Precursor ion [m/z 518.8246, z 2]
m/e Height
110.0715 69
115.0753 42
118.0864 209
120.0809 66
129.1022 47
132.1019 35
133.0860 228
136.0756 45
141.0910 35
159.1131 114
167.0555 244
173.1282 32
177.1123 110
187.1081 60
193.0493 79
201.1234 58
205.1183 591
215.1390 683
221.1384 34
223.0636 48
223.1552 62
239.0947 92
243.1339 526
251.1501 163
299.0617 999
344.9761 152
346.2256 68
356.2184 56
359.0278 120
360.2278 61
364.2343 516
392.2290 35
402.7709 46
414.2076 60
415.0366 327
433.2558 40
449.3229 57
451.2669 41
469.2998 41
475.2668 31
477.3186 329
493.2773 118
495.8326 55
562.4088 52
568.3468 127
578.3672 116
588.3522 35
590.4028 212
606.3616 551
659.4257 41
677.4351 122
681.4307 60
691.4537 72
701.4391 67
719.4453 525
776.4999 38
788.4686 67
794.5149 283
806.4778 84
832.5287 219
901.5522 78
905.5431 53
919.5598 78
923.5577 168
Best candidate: LELLHILSV - 99%
Mass error: +1.7 ppm; Intensity explained: 62%; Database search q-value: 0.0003; Protein's organism: Homo sapiens; Measured neutral mass: 1035.635 Da; Order not shown by the fragments: none
Fragment annotation:
110.0715 immonium H
118.0864 y1
173.1282 LS-28 internal
187.1081 y2-18
201.1234 LS internal
205.1183 y2
215.1390 a2
223.1552 LH-28 internal
243.1339 b2
251.1501 LH internal
356.2184 b3
360.2278 b6^2+
364.2343 LLH internal
451.2669 HILS internal
469.2998 b4
477.3186 LLHI internal
493.2773 ELLH internal
568.3468 y5
578.3672 a5
588.3522 b5-18
606.3616 b5
681.4307 y6
691.4537 a6
701.4391 b6-18
719.4453 b6
776.4999 y7-18
794.5149 y7
832.5287 b7
901.5522 b8-18
905.5431 y8-18
919.5598 b8
923.5577 y8

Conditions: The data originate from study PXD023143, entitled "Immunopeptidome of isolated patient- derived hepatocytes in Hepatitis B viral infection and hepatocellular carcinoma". The sample was obtained from Homo sapiens. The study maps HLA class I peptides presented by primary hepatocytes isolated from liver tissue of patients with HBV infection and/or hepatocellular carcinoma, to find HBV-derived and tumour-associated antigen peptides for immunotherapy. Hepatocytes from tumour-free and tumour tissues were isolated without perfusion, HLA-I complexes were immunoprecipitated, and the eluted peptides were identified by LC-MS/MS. The sample: extract: HLA-I bound peptides (immunoprecipitation). Take into account that no protease digestion was applied to these peptides. The fragmentation method was HCD, and the measurements were made on Orbitrap Fusion Lumos.